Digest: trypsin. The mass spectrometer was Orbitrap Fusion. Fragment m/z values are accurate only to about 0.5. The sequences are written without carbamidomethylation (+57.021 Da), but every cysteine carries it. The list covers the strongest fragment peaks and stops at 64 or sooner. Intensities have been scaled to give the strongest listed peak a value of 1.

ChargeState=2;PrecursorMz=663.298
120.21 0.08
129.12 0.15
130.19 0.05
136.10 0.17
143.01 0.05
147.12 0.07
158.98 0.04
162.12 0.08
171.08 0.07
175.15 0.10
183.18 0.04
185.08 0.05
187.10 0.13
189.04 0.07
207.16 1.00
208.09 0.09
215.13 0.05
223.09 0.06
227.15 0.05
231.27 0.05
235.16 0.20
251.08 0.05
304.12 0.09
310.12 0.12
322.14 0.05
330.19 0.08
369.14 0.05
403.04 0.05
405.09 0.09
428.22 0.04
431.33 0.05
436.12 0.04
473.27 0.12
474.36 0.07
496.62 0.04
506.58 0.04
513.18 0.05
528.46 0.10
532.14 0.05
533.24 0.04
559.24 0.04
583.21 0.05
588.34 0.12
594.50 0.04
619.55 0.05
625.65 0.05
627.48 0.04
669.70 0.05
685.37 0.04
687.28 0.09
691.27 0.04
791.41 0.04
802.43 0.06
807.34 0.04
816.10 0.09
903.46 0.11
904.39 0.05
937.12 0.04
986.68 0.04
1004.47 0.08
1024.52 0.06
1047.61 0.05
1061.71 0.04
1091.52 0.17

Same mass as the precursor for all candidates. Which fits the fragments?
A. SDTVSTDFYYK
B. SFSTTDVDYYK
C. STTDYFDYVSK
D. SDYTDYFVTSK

SFSTTDVDYYK, option B. Matched b and y ions per candidate: 6 for A, 12 for B, 5 for C and 2 for D.

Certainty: 0.99
Ion assignments:
F immonium: 120.21
y1-H2O+: 129.12
Y immonium: 136.10
y1+: 147.12
a2+: 207.16
b2+: 235.16
b3-H2O+: 304.12
y2+: 310.12
b3+: 322.14
b4-H2O+: 405.09
y3+: 473.27
y4+: 588.34
y5+: 687.28
y6+: 802.43
y7+: 903.46
y7+ M+1: 904.39
y8+: 1004.47
y9+: 1091.52